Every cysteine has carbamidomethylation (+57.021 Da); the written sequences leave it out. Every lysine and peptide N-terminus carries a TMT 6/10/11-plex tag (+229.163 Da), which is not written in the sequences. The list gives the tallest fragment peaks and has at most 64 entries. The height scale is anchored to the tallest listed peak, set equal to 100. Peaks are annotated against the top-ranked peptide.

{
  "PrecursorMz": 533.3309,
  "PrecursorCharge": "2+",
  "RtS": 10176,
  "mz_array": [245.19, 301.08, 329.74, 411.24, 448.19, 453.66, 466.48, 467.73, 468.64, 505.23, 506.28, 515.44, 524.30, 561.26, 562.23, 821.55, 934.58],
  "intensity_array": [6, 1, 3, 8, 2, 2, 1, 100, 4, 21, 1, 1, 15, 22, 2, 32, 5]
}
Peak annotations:
  245.19 y2
  505.23 y4
  301.08 b1
  448.19 b2
  561.26 b3
  821.55 b5
  934.58 b6
  524.30 prec-H2O++
  506.28 y4 13C
  562.23 b3 13C
Putative peptide: AFIPYLL (confidence 0.99)
PTMs: only the fixed ones; Molecular formula: C52[13C]4H85N8[15N]O11; Mass error: -0.1 ppm; Explained intensity: 47%; Bond coverage: 5 of 6; Taxon: Paratrimastix pyriformis

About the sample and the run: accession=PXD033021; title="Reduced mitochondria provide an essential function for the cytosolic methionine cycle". This one is from Paratrimastix pyriformis. Sample details: material: cells; tmt channels: differential centrifugation subcellular fractions (LOPIT). Cleavage enzyme: trypsin. Note that the data were acquired on Orbitrap Fusion with CID fragmentation. Expect fragment mass errors of up to 0.5 m/z.